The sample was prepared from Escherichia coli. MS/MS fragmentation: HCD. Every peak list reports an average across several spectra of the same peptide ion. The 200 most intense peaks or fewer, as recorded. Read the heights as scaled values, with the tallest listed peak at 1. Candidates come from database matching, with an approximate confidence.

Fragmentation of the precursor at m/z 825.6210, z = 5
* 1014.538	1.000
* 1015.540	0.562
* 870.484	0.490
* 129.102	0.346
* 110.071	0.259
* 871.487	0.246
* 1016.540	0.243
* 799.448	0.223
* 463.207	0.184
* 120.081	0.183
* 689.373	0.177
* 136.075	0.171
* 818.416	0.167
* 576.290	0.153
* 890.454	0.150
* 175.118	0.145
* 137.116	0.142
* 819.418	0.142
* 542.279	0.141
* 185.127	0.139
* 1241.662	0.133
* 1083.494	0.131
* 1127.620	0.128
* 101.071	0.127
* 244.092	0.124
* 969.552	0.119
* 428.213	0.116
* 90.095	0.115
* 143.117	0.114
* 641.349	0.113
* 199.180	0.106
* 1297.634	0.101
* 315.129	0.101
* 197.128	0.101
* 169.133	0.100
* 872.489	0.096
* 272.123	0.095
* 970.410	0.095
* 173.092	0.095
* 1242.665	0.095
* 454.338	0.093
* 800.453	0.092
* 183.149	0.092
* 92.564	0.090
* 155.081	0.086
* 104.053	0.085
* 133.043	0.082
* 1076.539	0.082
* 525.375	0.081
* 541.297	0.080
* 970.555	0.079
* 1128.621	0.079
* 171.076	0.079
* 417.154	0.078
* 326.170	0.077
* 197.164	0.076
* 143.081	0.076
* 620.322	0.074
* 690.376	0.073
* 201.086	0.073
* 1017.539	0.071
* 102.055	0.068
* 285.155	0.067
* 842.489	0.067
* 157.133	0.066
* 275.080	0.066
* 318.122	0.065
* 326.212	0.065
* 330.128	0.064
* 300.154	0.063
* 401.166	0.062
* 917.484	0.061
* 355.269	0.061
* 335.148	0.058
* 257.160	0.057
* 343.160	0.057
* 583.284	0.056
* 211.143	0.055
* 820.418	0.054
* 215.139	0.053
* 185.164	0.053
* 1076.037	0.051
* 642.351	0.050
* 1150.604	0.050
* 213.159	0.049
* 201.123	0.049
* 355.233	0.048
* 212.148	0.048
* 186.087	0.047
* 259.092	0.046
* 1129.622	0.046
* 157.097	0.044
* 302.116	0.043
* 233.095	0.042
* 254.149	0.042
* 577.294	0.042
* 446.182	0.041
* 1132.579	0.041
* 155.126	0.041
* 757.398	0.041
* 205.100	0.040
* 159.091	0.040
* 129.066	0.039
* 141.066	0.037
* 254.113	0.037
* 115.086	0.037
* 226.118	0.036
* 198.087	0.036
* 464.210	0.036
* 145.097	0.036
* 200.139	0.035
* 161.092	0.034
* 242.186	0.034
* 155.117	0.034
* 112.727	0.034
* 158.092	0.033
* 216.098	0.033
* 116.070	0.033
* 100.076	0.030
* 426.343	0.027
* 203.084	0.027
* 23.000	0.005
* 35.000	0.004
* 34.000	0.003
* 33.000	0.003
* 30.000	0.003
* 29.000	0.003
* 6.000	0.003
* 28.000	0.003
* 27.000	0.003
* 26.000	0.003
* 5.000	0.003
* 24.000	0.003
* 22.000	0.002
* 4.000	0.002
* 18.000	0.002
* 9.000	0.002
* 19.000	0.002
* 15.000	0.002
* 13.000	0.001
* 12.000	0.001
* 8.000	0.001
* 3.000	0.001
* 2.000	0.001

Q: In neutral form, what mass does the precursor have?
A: With 1.00728 as the proton mass, (m/z − 1.00728) × 5 = 4123.069 Da.

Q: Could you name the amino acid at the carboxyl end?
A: Arginine (R)

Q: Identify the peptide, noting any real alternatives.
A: KIIVAC[+57.0215]GGAVATSTMAAEEIKELC[+57.0215]QNHNIPVELIQC[+57.0215]R
Assignment confidence: 99%

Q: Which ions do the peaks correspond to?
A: 175.118 y1+ +R, 335.148 y2+ +C[+57.0215], 463.207 y3+ +Q, 576.290 y4+ +I, 689.373 y5+ +L, 818.416 y6+ +E, 917.484 y7+ +V, 1014.538 y8+ +P, 1127.620 y9+ +I, 1241.662 y10+ +N, 1076.037 y17++, 1132.579 y18++ +I, 242.186 b2+ +KI, 355.269 b3+ +I, 454.338 b4+ +V, 525.375 b5+ +A, 799.448 b8+ +C[+57.0215]GG, 870.484 b9+ +A, 969.552 b10+ +V, 158.092 y1-NH3+, 318.122 y2-NH3+, 446.182 y3-NH3+, 169.133 b3-H2O++, 757.398 b16-H2O++, 426.343 a4+, 842.489 a9+, 115.086 internal-AA-CO, 129.066 internal-GA, 143.081 internal-AA, 145.097 internal-AT-CO, 155.081 internal-AT-H2O, 173.092 internal-AT, 183.149 internal-IP-CO, 185.164 internal-IV-CO, 186.087 internal-GGA, 197.128 internal-PV, 201.086 internal-AE, 203.084 internal-MA, 205.100 internal-TM-CO, 211.143 internal-IP, 213.159 internal-IV, 233.095 internal-TM, 254.113 internal-AAE-H2O, 259.092 internal-EE, 272.123 internal-AAE, 275.080 internal-C[+57.0215]GG, 285.155 internal-GGAV, 326.170 internal-PVE, 330.128 internal-AEE, 355.233 internal-LIQ, 401.166 internal-AAEE, 101.071 imm. Q, 102.055 imm. E, 104.053 imm. M, 110.071 imm. H, 133.043 imm. C(cam), 464.210 y3+ isotope, 577.294 y4+ isotope, 690.376 y5+ isotope, 800.453 b8+ isotope, 819.418 y6+ isotope, 820.418 y6+ 2nd isotope, 871.487 b9+ isotope, 872.489 b9+ 2nd isotope, 970.555 b10+ isotope, 1015.540 y8+ isotope, 1016.540 y8+ 2nd isotope, 1017.539 y8+ 3rd isotope, 1076.539 y17++ isotope, 1128.621 y9+ isotope, 1129.622 y9+ 2nd isotope, 1242.665 y10+ isotope

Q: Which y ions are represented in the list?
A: y1, y2, y3, y4, y5, y6, y7, y8, y9, y10, y17 and y18.

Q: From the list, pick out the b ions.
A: b2, b3, b4, b5, b8, b9 and b10.